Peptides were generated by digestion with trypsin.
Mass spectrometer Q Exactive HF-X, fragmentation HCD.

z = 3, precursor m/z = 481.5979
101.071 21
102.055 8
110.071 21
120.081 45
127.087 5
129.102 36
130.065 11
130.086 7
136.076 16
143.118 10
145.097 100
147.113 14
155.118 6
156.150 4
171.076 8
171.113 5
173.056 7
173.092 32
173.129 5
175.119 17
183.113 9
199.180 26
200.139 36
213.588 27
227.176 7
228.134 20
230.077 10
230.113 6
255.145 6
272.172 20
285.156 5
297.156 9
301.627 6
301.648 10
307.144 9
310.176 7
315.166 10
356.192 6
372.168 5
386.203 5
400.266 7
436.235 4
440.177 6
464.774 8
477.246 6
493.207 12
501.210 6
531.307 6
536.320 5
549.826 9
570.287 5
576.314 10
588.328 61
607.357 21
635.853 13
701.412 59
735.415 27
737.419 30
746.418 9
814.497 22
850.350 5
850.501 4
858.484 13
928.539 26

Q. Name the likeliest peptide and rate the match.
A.
- TAGDGLNILGMKPR (prob. 0.99)

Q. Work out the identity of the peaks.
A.
145.10	a2+
173.09	b2+
175.12	y1+
230.08	internal-GDG
230.11	b3+
255.15	y2-NH3+
272.17	y2+
285.16	internal-GLN
400.27	y3+
464.77	y8++
531.31	y4+
549.83	y10++
588.33	y5+
635.85	y12++
701.41	y6+
814.50	y7+
928.54	y8+

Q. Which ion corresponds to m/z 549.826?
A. m/z 549.826 is labelled y10++, which refers to the last 10 residues (GLNILGMKPR), charge 2+.

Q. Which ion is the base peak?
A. The ion at m/z 145.097 is a2+, corresponding to the first 2 residues (TA), charge 1+, minus CO.

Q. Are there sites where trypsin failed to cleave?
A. None present.